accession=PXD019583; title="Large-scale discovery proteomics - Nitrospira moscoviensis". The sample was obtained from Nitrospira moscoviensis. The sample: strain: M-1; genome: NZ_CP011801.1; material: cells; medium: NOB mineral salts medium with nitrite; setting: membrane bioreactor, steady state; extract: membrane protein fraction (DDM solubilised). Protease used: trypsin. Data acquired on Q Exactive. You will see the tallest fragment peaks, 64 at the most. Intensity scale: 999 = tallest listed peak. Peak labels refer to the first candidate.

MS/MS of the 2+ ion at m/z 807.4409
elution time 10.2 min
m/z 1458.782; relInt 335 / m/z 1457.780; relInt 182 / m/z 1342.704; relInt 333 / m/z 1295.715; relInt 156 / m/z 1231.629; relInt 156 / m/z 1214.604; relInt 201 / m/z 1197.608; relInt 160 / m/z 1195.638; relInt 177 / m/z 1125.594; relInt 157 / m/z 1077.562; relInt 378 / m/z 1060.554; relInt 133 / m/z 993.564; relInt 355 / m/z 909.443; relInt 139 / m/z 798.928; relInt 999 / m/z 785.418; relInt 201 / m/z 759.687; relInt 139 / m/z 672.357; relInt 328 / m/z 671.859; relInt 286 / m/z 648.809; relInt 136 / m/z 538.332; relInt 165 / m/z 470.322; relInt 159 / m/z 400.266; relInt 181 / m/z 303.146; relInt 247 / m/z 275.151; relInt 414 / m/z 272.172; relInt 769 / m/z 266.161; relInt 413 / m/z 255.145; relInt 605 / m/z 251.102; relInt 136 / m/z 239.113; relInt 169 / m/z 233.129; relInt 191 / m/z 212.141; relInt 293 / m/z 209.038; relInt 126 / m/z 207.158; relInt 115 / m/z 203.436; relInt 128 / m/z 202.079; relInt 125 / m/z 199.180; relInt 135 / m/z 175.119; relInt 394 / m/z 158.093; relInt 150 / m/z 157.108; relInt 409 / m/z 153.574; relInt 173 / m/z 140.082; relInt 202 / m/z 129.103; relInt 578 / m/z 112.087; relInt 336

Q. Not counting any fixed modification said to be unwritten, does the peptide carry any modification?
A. Nope.

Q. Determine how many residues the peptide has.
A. Number of residues: 14.

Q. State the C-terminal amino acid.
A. R, arginine.

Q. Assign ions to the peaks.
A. 175.119 (y1) | 272.172 (y2) | 400.266 (y3) | 993.564 (y9) | 1195.638 (y11) | 1457.780 (y13) | 1077.562 (b10) | 1214.604 (b11) | 1342.704 (b12) | 671.859 (b12^2+) | 157.108 (y1-H2O) | 158.093 (y1-NH3) | 255.145 (y2-NH3) | 303.146 (b2-NH3) | 798.928 (prec-NH3^2+) | 239.113 (TH internal) | 266.161 (HK internal) | 112.087 (R-NH3 immonium) | 672.357 (b12^2+ M+1)

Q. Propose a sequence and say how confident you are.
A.
  RYVAMGGQITHKPR | 0.99